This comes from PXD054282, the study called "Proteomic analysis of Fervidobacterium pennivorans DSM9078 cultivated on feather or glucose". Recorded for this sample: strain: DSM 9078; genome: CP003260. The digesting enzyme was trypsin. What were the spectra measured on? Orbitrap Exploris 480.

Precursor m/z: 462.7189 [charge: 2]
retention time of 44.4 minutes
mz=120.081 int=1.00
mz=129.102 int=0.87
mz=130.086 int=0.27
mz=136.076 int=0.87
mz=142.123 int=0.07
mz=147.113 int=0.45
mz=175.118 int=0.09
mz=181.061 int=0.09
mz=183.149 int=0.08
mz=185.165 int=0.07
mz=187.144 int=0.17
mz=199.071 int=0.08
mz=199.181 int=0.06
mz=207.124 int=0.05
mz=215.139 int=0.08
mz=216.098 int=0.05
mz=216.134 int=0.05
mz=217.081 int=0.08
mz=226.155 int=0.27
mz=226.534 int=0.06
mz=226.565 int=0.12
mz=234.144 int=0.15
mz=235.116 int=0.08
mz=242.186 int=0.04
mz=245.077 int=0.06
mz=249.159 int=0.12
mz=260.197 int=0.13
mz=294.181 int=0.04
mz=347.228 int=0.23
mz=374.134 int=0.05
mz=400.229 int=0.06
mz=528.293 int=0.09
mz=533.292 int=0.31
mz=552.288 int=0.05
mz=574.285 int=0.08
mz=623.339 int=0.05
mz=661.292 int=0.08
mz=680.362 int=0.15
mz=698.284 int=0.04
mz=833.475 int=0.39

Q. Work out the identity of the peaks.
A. [(147.113, "y1"), (260.197, "y2"), (347.228, "y3"), (533.292, "y5"), (680.362, "y6"), (245.077, "b2"), (129.102, "y1-H2O"), (130.086, "y1-NH3"), (242.186, "y2-H2O"), (374.134, "b3-H2O"), (217.081, "a2"), (120.081, "immonium F")]

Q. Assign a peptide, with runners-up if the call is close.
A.
1. EDFADSLK [secure, 99%]

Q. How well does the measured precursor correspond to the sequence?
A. From the calculated m/z, 462.7191, an error of -0.4 ppm follows.

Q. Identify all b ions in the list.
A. b2.

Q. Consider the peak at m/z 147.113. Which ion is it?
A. m/z 147.113 is due to y1, that is, the last residue (K), charge 1+.

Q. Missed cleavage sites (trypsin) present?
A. It has none.